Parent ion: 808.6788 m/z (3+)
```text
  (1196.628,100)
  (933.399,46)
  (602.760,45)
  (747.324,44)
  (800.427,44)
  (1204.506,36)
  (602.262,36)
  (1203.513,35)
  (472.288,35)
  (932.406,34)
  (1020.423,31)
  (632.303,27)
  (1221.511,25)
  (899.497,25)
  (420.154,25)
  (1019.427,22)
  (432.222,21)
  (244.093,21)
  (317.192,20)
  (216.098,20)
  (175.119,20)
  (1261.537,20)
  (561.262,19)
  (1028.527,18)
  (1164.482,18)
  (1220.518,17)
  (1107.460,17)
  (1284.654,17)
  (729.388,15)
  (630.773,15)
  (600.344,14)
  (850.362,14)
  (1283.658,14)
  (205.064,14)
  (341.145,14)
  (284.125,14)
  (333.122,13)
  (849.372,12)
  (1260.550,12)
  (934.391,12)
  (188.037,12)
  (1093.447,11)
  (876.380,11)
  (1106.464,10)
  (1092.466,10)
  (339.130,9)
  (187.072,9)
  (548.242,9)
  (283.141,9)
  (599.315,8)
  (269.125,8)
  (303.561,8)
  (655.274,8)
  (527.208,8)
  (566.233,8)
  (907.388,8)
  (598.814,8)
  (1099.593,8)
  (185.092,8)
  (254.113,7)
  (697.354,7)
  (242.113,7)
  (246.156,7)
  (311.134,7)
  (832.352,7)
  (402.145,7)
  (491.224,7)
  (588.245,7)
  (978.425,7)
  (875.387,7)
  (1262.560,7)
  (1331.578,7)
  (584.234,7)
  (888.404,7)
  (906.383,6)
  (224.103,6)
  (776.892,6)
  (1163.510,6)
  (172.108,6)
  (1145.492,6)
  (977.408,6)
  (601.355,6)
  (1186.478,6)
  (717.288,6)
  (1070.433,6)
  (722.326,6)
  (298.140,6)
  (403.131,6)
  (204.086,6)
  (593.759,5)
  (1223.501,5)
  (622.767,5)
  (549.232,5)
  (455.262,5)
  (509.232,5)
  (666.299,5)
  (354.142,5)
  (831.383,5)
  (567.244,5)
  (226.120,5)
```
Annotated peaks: 175.119 -> y1, 246.156 -> y2, 317.192 -> y3, 432.222 -> y4, 561.262 -> y5, 632.303 -> y6, 747.324 -> y7, 875.387 -> y8, 932.406 -> y9, 1019.427 -> y10, 1106.464 -> y11, 1203.513 -> y12, 602.262 -> y12^2, 1260.550 -> y13, 630.773 -> y13^2, 1331.578 -> y14, 666.299 -> y14^2, 284.125 -> b3, 509.232 -> b5, 849.372 -> b9, 906.383 -> b10, 1092.466 -> b12, 1163.510 -> b13, 1220.518 -> b14, 1186.478 -> y12-NH3, 593.759 -> y12-NH3^2, 491.224 -> b5-H2O, 548.242 -> b6-H2O, 549.232 -> b6-NH3, 832.352 -> b9-NH3, 1145.492 -> b13-H2O, 224.103 -> internal-GPS-H2O, 226.120 -> internal-AGP, 242.113 -> internal-GPS, 244.093 -> internal-GEG, 283.141 -> internal-GPQ, 341.145 -> internal-GPGE, 527.208 -> internal-PGEGAD, 602.760 -> y12^2 isotope, 907.388 -> b10 isotope, 1020.423 -> y10 isotope, 1107.460 -> y11 isotope, 1204.506 -> y12 isotope, 1221.511 -> b14 isotope
Rank 1: EPGPQGPGEGADAGPSSGQDAEDAAR selected as M+1 (40%); EPGPQGPGEGADAGPSSGQ[Deamidated]DAEDAAR (25%); EPGPQ[Deamidated]GPGEGADAGPSSGQDAEDAAR (10%)
Precursor neutral mass: 2423.015 Da (M+1 peak)

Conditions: Species sampled: Bos taurus. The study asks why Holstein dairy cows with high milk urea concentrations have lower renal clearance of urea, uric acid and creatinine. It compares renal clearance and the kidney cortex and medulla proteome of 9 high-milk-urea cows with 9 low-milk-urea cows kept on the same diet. Recorded for this sample: strain: German Holstein; material: kidney cortex and medulla; medium: total mixed ration, 15% crude protein. Cleaved with trypsin. Spectrometer: Q Exactive HF.